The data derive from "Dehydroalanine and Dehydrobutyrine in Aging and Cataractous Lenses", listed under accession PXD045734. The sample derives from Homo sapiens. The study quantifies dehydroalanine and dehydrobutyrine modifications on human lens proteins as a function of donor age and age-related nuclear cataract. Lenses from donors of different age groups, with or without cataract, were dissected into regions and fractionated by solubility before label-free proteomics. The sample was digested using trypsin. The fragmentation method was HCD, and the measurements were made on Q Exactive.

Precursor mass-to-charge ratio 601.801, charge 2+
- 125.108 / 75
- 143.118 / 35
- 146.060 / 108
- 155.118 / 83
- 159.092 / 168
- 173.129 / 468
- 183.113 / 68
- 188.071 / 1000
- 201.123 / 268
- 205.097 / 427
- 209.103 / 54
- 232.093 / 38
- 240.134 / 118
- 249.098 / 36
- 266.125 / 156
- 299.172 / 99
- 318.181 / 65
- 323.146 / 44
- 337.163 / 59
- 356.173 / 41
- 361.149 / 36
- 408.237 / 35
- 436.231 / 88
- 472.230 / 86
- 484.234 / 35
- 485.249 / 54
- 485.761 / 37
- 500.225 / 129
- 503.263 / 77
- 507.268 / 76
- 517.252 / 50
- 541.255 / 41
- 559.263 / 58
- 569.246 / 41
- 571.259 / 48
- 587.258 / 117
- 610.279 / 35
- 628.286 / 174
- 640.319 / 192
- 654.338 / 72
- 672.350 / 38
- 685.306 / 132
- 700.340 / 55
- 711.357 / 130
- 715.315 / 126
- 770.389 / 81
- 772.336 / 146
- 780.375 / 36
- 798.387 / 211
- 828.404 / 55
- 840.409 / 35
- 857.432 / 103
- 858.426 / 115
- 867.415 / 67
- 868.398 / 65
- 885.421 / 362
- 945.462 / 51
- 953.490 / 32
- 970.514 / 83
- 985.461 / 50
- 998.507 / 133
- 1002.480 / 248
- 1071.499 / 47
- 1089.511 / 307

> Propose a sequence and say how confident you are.
  LSGSFAHQGLW (99%)

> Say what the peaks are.
y1 205.097, y2 318.181, y4 503.263, y5 640.319, y6 711.357, y7 858.426, y8 945.462, y9 1002.480, y10 1089.511, b2 201.123, b7 700.340, b8 828.404, b9 885.421, b10 998.507, y4-H2O 485.249, y9-NH3 985.461, y10-H2O 1071.499, b2-H2O 183.113, b3-H2O 240.134, b9-H2O 867.415, b9-NH3 868.398, a2 173.129, a7 672.350, a9 857.432, a10 970.514, int AH 209.103, int SGS 232.093, int HQ 266.125, int QGL 299.172, int HQG 323.146, int AHQ 337.163, int FAH 356.173, int HQGL 436.231, int FAHQ 484.234, imm W 159.092